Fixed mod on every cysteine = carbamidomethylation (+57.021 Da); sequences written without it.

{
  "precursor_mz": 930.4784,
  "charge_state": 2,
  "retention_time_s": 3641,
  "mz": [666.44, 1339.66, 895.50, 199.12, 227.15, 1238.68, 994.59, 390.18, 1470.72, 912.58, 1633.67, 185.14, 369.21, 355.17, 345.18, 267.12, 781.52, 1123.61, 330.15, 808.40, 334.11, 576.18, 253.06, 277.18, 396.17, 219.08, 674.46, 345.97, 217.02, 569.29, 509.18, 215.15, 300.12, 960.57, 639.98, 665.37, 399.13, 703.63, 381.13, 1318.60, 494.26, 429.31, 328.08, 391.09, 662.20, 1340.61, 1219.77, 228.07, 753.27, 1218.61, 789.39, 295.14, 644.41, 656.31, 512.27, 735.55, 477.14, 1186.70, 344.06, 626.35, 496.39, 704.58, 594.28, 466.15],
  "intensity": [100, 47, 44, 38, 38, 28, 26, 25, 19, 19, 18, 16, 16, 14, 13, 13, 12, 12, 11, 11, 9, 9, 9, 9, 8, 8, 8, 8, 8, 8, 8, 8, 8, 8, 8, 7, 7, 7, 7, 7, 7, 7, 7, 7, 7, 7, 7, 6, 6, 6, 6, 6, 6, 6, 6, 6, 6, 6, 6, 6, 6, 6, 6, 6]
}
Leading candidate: ILYMTDEVNDPSLTIK(+8)
Match probability: 99%
PTMs: a heavy SILAC label on K16 | Elemental formula: C76[13C]6H134N16[15N]2O28S | Bonds covered: 11 of 15 | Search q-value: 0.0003 | Source protein: Cytochrome c oxidase subunit 2 (MT-CO2, P00403) | Residues: 83-98 | Organism: Homo sapiens | Neutral mass: 1858.942 Da | Order not fixed by the main ion series: S12-L13, T14-K16
Fragment matches: 199.12 [a2+], 227.15 [b2+], 369.21 [y3+], 390.18 [b3+], 391.09 [b3+ isotope], 569.29 [y5+], 594.28 [a5+], 666.44 [y6+], 781.52 [y7+], 808.40 [y14-H2O++], 895.50 [y8+], 994.59 [y9+], 1123.61 [y10+], 1238.68 [y11+], 1339.66 [y12+], 1340.61 [y12+ isotope], 1470.72 [y13+], 1633.67 [y14+]

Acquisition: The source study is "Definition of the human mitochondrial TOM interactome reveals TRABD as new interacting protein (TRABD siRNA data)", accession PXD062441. Organism: Homo sapiens. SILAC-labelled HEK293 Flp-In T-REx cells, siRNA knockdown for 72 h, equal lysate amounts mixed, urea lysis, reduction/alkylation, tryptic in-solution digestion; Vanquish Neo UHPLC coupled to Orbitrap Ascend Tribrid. Sample details: strain: HEK293 Flp-In T-REx; material: whole cell lysate; medium: SILAC DMEM high glucose with 10% dialyzed FBS; time: 72 h after siRNA transfection; silac mix: TRABD siRNA versus non-targeting siRNA. Digestion of the proteins employed trypsin. Setup: Orbitrap Ascend, HCD. Fragment tolerance: 0.5 m/z.